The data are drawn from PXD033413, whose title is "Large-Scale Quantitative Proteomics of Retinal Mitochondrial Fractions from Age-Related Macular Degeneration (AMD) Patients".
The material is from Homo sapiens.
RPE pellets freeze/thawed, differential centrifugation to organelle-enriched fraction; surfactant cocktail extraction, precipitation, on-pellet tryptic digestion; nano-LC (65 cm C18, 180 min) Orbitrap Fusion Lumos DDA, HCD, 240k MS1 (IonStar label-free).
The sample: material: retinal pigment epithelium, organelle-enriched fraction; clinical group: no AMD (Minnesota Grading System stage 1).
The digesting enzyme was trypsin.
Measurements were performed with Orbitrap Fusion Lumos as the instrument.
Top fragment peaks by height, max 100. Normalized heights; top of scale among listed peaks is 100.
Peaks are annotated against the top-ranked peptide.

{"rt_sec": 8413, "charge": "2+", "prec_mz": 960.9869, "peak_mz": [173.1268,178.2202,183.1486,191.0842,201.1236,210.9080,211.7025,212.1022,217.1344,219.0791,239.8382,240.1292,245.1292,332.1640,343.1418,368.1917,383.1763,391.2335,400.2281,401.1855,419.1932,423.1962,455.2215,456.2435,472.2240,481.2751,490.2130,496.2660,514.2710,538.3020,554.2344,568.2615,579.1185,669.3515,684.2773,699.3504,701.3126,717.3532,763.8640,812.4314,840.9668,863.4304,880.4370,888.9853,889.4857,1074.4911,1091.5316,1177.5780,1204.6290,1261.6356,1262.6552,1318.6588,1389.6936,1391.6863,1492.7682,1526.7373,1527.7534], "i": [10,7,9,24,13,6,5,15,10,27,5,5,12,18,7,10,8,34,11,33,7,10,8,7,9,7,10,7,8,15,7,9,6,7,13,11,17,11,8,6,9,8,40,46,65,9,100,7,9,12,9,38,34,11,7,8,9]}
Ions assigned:
y3 +PFK 391.2335
y4 +F 538.3020
y7 +PNM 880.4370
y9 +PN 1091.5316
y11 +GL 1261.6356
y12 +G 1318.6588
y13 +A 1389.6936
b2 +SM 219.0791
b3 +I 332.1640
b4 +S 419.1932
b8 717.3532
b4-H2O 401.1855
b5-H2O 514.2710
b8-H2O 699.3504
b9-H2O 812.4314
a2 191.0842
IS-CO internal 173.1268
IS internal 201.1236
PN internal 212.1022
MI-CO internal 217.1344
MI internal 245.1292
PNM internal 343.1418
PNPN internal 423.1962
PNMF internal 490.2130
PNPNM internal 554.2344
Top hit: SMISLAGGLPNPNMFPFK
P(correct): 99%
Chemical formula: C88H137N21O23S2
Monoisotopic mass: 1919.9638 Da
Intensity explained: 58%
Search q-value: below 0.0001
From protein: Kynurenine/alpha-aminoadipate aminotransferase, mitochondrial (AADAT, Q8N5Z0)
Position in protein: 32-49
Taxon: Homo sapiens
Neutral mass: 1919.959 Da